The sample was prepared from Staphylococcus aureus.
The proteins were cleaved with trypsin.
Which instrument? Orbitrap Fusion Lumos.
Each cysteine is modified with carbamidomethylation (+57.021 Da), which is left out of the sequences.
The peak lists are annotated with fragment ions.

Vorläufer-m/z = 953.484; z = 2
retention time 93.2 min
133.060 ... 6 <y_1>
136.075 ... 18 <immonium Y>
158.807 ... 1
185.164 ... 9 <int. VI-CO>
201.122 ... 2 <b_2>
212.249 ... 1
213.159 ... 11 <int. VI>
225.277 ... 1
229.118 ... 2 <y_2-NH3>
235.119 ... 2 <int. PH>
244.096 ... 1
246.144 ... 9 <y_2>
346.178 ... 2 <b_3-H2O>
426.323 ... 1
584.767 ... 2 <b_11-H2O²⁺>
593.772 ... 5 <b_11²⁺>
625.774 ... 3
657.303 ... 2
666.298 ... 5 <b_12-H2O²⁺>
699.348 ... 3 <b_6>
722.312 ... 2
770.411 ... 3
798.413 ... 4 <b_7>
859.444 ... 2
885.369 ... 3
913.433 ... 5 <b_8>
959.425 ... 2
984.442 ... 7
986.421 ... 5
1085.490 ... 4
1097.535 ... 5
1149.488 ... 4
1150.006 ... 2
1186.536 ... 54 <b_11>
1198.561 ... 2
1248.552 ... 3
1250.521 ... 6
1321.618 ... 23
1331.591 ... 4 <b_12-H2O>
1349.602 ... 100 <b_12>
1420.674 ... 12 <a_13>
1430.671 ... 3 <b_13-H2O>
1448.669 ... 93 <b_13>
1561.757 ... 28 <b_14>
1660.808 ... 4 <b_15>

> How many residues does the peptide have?
A total of 17 residues.

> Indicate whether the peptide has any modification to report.
None to report.

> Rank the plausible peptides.
VTYTPHVDTGDYVIVIN
Reliability: 99%
Other contenders: none

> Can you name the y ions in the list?
y1 and y2.

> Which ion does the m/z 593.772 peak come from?
m/z 593.772 is b_11²⁺: the first 11 residues (VTYTPHVDTGD), charge 2+.